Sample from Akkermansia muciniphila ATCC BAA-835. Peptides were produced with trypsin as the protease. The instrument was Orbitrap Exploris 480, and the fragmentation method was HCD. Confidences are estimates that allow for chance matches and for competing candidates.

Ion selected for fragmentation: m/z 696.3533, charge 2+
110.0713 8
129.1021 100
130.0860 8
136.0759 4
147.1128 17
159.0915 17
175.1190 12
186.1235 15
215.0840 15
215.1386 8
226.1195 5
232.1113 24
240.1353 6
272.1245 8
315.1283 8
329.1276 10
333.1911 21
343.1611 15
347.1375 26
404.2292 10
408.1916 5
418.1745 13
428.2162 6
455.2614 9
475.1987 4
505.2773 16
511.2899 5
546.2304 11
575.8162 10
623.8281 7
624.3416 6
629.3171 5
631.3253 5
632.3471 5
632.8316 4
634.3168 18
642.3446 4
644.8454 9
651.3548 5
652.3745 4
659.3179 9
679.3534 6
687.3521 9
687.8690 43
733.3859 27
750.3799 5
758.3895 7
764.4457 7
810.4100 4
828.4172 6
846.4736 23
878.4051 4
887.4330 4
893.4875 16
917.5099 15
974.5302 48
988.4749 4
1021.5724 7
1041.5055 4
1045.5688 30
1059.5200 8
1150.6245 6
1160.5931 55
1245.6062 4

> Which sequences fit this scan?
CKDAGAIVETAWK
Estimated probability: 99%

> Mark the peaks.
ion	m/z
y1	147.1128
y2	333.1911
y3	404.2292
y4	505.2773
y5	634.3168
y6	733.3859
y7	846.4736
y8	917.5099
y9	974.5302
y10	1045.5688
y11	1160.5931
y12(2+)	644.8454
b2	232.1113
b3	347.1375
b4	418.1745
b5	475.1987
b6	546.2304
b7	659.3179
b8	758.3895
b9	887.4330
b10	988.4749
b11	1059.5200
b12	1245.6062
y1-18	129.1021
y1-17	130.0860
b2-17	215.0840
b3-18	329.1276
b11-18	1041.5055
a7	631.3253
prec-18(2+)	687.3521
int DAGA	315.1283
immonium W	159.0915